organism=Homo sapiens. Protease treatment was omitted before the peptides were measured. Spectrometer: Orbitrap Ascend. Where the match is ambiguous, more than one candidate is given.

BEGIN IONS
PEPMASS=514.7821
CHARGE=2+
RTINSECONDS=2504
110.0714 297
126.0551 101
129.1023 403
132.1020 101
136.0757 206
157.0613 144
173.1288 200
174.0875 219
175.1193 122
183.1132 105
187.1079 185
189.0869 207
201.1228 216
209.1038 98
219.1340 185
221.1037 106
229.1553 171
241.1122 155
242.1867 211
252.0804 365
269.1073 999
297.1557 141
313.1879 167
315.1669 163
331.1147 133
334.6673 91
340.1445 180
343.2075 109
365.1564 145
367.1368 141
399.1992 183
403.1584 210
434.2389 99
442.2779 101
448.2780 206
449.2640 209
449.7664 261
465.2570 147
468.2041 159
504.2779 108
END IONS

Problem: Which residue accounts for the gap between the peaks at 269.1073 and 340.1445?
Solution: A difference of 71.0372 is observed; it matches alanine (A), residue mass 71.0371.

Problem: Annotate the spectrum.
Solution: 110.0714 is imm H, 132.1020 is y1, 201.1228 is y2-H2O, 219.1340 is y2, 241.1122 is a2, 269.1073 is b2, 313.1879 is AQI internal, 340.1445 is b3, 448.2780 is y4, 449.2640 is y8++, 468.2041 is b4

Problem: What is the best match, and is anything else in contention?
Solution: {"MHAQIKTSL": "99%"}